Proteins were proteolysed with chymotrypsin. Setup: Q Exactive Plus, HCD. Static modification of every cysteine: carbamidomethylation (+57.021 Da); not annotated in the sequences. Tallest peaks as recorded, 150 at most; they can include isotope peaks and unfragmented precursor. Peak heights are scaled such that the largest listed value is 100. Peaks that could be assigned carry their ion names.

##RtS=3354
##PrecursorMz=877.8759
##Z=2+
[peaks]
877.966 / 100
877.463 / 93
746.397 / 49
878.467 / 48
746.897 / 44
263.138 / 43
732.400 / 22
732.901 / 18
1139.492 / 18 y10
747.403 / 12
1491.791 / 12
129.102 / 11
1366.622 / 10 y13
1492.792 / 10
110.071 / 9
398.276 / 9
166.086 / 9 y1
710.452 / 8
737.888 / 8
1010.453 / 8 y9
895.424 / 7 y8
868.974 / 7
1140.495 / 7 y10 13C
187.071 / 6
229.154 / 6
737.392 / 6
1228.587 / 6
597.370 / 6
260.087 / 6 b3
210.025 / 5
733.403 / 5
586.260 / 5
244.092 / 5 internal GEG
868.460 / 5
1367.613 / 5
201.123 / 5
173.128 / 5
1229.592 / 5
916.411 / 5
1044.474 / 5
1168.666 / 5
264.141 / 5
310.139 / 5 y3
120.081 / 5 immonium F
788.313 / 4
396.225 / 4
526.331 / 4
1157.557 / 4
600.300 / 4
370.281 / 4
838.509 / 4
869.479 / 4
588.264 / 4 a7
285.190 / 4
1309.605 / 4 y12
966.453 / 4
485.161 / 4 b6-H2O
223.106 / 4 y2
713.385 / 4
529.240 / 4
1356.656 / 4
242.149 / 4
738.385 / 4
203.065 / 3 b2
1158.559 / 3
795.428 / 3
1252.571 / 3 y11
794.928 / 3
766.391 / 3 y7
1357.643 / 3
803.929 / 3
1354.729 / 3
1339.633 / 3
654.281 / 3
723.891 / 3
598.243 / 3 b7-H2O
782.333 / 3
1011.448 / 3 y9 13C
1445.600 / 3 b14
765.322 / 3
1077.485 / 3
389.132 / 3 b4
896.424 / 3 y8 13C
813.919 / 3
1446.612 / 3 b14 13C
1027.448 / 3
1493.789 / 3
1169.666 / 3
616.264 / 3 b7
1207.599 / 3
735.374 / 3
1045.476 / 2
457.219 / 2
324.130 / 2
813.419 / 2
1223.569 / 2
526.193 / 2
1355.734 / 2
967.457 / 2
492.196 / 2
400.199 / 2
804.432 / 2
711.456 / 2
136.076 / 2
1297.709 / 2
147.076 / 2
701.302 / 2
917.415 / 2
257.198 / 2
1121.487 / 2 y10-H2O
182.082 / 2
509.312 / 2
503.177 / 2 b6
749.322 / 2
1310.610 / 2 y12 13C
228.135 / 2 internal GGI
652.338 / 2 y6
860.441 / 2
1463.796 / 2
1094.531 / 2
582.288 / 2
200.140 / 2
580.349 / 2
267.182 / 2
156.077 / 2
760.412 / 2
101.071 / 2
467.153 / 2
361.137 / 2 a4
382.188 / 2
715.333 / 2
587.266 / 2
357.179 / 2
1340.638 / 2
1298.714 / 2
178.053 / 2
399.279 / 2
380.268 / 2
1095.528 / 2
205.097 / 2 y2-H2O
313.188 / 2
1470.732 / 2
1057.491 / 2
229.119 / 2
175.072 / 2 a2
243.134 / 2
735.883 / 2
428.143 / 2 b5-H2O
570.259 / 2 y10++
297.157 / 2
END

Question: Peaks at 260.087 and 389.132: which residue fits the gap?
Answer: Gap: 129.045 | Match: glutamate (E) | Residue mass: 129.043

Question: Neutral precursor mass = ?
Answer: The m/z less the proton mass (1.00728), all multiplied by 2, is 1753.737 Da.

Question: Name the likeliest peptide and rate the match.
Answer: SDGEGGIEDENRSVSGF (0.99)
Probable co-eluting peptide: KGVIQAIQKSDEGHPF/2 at m/z 877.47, with 263.138 -> y2, 285.190 -> b3, 398.276 -> b4, 400.199 -> y3, 457.219 -> y4, 526.331 -> b5, 586.260 -> y5, 597.370 -> b6, 710.452 -> b7, 788.313 -> y7, 838.509 -> b8, 916.411 -> y8, 1044.474 -> y9, 1157.557 -> y10, 1168.666 -> b11, 1228.587 -> y11, 1297.709 -> b12, 1354.729 -> b13, 1356.656 -> y12, 1491.791 -> b14